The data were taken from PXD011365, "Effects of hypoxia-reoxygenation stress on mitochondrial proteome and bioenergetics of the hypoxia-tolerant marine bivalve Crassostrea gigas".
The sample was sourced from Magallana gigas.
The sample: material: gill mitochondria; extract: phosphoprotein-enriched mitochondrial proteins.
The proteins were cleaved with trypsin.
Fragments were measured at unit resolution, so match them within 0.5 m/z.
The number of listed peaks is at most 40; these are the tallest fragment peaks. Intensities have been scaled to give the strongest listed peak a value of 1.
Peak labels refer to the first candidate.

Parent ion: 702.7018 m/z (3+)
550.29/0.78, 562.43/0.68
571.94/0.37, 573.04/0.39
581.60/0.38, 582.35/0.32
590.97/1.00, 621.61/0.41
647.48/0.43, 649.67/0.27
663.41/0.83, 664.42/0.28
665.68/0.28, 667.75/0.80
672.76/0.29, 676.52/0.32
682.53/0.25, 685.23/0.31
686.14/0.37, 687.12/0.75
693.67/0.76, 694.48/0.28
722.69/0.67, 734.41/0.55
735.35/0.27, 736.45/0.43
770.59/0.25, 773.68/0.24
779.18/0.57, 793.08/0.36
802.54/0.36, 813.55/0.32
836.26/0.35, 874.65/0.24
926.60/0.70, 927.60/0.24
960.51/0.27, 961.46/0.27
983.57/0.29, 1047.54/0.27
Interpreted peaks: y_10^2 = 590.97, y_5 = 663.41, y_4 = 550.29, b_12^2 = 687.12, b_8 = 926.60, y_9^2 = 562.43, b_13^2 = 722.69, b_14^2 = 779.18, y_6 = 734.41, y_11^2 = 647.48, b_15^2 = 836.26, b_7 = 813.55, b_9 = 983.57, y_5 13C = 664.42, y_6 13C = 735.35, b_8 13C = 927.60
Candidates, best first:
#1 TKLEEVLLGPEYALNTC(cam)R (90%)
Matched intensity: 51%
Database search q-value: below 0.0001
Precursor neutral mass: 2105.084 Da